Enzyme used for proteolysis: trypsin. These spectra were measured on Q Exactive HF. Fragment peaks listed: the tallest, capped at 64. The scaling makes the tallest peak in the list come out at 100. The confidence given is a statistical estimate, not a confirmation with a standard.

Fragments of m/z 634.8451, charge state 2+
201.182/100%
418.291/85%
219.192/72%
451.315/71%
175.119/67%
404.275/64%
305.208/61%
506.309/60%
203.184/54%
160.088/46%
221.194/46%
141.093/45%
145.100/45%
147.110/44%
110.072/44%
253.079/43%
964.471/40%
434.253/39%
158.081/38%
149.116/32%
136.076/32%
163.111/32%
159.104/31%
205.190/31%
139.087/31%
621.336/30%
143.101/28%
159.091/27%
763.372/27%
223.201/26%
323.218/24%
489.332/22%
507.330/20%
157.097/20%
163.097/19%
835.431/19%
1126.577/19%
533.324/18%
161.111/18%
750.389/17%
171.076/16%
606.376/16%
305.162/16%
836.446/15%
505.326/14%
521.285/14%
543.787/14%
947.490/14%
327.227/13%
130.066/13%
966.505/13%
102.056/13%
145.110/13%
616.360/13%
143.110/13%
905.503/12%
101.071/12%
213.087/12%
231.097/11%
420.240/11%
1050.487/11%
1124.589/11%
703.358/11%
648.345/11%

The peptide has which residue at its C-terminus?
Arginine (R).

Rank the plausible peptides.
[+304.2054]-EVDDLAFR
Probability correct: 99%

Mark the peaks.
175.119 = y1, 506.309 = y4, 434.253 = b1, 621.336 = y5, 763.372 = b4, 835.431 = y7, 533.324 = b2, 305.162 = y2-NH3, 505.326 = a2, 947.490 = b6, 102.056 = immonium E, 648.345 = b3

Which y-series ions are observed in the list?
y1, y4, y5 and y7.

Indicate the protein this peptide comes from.
Putative CAP-Gly domain-containing linker protein 1 isoform X2 (C7M84_017223, A0A3R7SKL6), residues 70 to 77.

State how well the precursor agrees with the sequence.
Calculation gives m/z 634.8430, hence an error of +3.3 ppm.

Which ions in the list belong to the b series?
b1, b2, b3, b4 and b6.